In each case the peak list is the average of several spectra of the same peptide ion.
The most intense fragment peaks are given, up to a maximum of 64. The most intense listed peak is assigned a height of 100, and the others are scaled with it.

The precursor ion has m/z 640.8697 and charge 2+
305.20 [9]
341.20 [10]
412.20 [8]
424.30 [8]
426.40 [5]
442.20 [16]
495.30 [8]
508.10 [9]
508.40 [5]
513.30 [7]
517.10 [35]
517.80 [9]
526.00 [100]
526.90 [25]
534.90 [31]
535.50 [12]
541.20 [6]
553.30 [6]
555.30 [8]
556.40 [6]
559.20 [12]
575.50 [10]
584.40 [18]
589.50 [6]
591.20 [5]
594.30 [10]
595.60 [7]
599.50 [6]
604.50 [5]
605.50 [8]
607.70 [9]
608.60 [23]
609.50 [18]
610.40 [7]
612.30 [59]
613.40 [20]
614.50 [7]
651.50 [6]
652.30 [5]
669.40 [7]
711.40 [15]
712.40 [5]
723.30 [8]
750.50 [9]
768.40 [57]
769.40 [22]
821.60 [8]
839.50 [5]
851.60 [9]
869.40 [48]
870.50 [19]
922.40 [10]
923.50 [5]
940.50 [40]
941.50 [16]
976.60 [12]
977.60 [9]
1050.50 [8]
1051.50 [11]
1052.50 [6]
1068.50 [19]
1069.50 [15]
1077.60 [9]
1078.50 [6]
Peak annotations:
y3: 305.20
y4: 442.20
y5: 555.30
y6: 612.30
y7: 711.40
y8: 768.40
y9: 869.40
y10: 940.50
y11: 1068.50
y11^2: 534.90
y12^2: 584.40
b3: 341.20
b4: 412.20
b5: 513.30
b7: 669.40
b9: 839.50
b10: 976.60
b11: 1077.60
y6-18: 594.30
y11-18: 1050.50
y11-17: 1051.50
y11-18^2: 526.00
b5-18: 495.30
b6-17: 553.30
b9-18: 821.60
y6 iso1: 613.40
y7 iso1: 712.40
y8 iso1: 769.40
y9 iso1: 870.50
y10 iso1: 941.50
b10 iso1: 977.60
y11-17 iso1: 1052.50
y11 iso1: 1069.50
b11 iso1: 1078.50
Top hit: IVQATGVGLHTGK
Probability: 99%
Modifications: none
Calculated mass: 1279.7248 Da
Species: Escherichia coli
Order not fixed by the main ion series: G12-K13

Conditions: The sample under study is from Escherichia coli. Acquired with CID fragmentation. Fragment m/z values are accurate only to about 0.5.